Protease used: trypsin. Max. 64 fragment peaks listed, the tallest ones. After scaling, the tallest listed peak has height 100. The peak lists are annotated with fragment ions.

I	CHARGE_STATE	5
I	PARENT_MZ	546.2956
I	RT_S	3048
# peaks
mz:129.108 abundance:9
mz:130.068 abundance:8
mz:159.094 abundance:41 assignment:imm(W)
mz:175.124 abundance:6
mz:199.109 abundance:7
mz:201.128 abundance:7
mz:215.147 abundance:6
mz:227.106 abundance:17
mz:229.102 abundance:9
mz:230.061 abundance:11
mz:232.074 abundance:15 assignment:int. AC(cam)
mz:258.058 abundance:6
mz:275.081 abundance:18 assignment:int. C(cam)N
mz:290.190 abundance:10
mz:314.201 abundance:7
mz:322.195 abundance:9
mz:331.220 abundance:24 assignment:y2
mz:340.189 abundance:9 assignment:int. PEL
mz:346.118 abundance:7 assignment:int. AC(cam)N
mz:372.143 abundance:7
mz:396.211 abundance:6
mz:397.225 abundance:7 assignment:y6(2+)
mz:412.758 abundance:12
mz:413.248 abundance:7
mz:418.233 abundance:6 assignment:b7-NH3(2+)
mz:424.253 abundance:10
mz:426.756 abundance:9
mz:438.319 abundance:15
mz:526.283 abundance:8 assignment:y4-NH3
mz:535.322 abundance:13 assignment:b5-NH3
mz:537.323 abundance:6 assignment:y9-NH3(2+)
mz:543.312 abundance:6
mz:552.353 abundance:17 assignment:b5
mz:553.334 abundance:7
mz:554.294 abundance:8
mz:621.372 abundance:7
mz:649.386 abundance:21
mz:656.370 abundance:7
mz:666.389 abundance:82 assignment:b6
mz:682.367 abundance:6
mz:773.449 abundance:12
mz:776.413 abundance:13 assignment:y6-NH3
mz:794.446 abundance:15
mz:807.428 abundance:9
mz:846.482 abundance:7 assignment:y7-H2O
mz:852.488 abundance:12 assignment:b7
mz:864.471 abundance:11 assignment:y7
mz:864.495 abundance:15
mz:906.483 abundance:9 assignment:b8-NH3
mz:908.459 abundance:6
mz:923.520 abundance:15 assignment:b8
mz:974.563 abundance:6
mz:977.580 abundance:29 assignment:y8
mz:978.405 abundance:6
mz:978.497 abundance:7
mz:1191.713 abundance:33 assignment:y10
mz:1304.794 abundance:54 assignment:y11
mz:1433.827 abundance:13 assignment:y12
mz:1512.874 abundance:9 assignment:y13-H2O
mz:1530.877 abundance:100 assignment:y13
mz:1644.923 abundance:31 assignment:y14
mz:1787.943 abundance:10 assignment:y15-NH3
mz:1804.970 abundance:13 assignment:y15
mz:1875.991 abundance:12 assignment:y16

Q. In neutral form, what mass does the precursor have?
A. The calculation (m/z − 1.00728) × 5 returns 2726.442 Da.

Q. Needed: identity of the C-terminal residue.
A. Arginine, symbol R.

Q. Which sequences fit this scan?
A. KPLVNNWAC(cam)NPELTLIAHLPDRR
Chance of being right: 99%
Other candidates: none close

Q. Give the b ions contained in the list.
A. b5, b6, b7 and b8.

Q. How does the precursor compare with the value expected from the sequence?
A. Since the calculated m/z is 546.2961, the error works out to -0.8 ppm.

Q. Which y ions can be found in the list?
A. y2, y6, y7, y8, y10, y11, y12, y13, y14, y15 and y16.